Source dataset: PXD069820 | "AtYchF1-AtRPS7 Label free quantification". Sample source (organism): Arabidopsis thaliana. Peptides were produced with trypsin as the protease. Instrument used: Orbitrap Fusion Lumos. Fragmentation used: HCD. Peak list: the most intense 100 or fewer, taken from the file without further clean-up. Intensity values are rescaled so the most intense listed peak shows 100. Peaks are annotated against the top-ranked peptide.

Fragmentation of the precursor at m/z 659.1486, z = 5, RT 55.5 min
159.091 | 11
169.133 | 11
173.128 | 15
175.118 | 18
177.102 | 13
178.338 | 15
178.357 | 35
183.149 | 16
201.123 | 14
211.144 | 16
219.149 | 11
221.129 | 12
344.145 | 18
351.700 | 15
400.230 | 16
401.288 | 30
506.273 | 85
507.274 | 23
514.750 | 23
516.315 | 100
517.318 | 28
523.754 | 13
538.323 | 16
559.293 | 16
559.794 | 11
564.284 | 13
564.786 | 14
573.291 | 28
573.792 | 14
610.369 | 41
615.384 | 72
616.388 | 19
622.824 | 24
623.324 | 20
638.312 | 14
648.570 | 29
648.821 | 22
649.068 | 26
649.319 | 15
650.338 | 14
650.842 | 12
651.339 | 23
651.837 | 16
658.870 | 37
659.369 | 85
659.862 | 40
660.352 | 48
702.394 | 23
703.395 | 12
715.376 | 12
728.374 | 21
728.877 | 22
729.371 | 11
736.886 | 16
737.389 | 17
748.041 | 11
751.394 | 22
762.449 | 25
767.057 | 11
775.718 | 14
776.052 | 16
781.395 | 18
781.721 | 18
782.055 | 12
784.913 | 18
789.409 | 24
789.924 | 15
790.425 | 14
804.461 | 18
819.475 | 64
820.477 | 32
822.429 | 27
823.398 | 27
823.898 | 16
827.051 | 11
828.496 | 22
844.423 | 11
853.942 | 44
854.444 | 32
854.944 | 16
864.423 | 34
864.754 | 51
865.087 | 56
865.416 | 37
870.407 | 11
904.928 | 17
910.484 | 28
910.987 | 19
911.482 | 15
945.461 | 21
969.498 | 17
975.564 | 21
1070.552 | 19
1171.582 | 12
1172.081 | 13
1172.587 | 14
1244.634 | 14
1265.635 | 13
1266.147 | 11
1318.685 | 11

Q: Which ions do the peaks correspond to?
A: y(1) +R at 175.118 | y(3) +LL at 401.288 | y(4) +D at 516.315 | y(5) +V at 615.384 | y(6) +F at 762.449 | y(7) +G at 819.475 | y(14)(2+) at 789.409 | y(15)(2+) +E at 853.942 | y(16)(2+) +L at 910.484 | b(2) +LS at 201.123 | b(10) at 945.461 | b(11)(2+) +T at 523.754 | b(12)(2+) +V at 573.291 | b(13) +V at 1244.634 | b(13)(2+) at 622.824 | b(14)(2+) +G at 651.339 | b(15)(2+) +K[Carbamyl] at 736.886 | b(25)(2+) at 1265.635 | b(11)-18(2+) at 514.750 | b(12)-18(2+) at 564.284 | b(15)-17(2+) at 728.374 | b(16)-17(2+) at 784.913 | b(23)-18(2+) at 1171.582 | a(2) at 173.128 | y(4) 13C at 517.318 | b(12)-18(2+) 13C at 564.786 | b(12)(2+) 13C at 573.792 | y(5) 13C at 616.388 | b(13)(2+) 13C at 623.324 | b(14)(2+) 13C at 651.837 | b(15)-17(2+) 13C at 728.877 | b(15)(2+) 13C at 737.389 | y(7) 13C at 820.477 | y(15)(2+) 13C at 854.444 | y(15)(2+) 13C2 at 854.944 | y(16)(2+) 13C at 910.987 | y(16)(2+) 13C2 at 911.482 | b(23)-18(2+) 13C at 1172.081 | b(23)-18(2+) 13C2 at 1172.587 | b(25)(2+) 13C at 1266.147

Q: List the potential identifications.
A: LSGGDHIHAGTVVGK[Carbamyl]LEGDRESTLGFVDLLR
Probability correct: 0.90

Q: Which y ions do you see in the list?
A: y1, y3, y4, y5, y6, y7, y14, y15 and y16.